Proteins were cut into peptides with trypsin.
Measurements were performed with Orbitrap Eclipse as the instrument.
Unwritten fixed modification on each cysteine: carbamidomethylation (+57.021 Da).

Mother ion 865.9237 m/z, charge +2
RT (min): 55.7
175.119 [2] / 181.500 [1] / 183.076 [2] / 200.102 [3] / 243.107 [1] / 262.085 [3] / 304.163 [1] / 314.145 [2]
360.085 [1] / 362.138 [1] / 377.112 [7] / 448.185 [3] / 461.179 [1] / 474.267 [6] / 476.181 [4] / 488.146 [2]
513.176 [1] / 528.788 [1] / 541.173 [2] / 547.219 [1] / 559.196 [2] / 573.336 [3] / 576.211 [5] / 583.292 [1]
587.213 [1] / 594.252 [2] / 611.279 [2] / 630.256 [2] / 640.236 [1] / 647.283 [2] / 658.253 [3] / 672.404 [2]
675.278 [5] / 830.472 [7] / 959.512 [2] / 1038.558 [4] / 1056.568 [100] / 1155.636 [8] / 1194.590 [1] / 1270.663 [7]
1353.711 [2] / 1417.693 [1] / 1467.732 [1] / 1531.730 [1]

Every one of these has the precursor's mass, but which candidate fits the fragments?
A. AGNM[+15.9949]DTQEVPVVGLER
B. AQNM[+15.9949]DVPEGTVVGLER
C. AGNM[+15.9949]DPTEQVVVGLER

(B)

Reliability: high
Annotated peaks: 175.119 = y1; 183.076 = b2-NH3; 200.102 = b2; 243.107 = internal QN; 262.085 = internal NM[+15.9949]; 304.163 = y2; 314.145 = b3; 362.138 = internal M[+15.9949]DV; 377.112 = internal NM[+15.9949]D; 461.179 = b4; 474.267 = y4; 476.181 = internal NM[+15.9949]DV; 528.788 = y10^2+; 573.336 = y5; 576.211 = b5; 611.279 = b6-CH4SO; 647.283 = a6; 658.253 = b6-NH3; 672.404 = y6; 675.278 = b6; 830.472 = y8; 959.512 = y9; 1038.558 = y10-H2O; 1056.568 = y10; 1155.636 = y11; 1270.663 = y12; 1417.693 = y13; 1531.730 = y14